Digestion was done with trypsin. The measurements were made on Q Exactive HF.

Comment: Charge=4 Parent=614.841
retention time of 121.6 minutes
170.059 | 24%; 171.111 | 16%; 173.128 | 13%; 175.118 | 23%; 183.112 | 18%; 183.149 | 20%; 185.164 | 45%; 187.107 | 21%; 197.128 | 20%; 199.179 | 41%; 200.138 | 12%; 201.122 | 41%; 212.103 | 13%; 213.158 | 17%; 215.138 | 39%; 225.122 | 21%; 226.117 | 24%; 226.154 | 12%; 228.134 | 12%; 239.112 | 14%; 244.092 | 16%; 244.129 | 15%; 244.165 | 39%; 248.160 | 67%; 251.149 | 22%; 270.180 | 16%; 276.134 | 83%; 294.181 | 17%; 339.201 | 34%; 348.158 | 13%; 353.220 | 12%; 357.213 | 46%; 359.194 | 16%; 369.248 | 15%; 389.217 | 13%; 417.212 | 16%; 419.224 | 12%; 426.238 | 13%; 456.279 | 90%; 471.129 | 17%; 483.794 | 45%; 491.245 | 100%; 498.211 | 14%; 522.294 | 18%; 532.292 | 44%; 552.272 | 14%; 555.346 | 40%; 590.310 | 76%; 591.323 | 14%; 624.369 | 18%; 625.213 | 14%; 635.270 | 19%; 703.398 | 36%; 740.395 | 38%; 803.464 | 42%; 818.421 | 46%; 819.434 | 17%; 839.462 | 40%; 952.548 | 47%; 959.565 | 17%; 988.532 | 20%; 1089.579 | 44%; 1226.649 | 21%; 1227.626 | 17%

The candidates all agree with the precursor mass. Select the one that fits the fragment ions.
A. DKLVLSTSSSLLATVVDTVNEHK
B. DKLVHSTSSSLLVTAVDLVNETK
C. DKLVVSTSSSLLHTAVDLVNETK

Result: C, DKLVVSTSSSLLHTAVDLVNETK.

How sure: 90%
Assigned peaks: b2-18 = 226.12, b2 = 244.13, y2 = 248.16, b3-18 = 339.20, b3 = 357.21, y3-18 = 359.19, b4 = 456.28, y4 = 491.25, b5 = 555.35, y5 = 590.31, b6-18 = 624.37, y6 = 703.40, y7 = 818.42, y9 = 988.53, y10 = 1089.58, y11 = 1226.65
Probably co-isolated: FQIVFAEVFK (2+, m/z 614.34): b2 = 276.13, y2 = 294.18, b3 = 389.22, y4 = 522.29, y6 = 740.40, y7 = 839.46, y8 = 952.55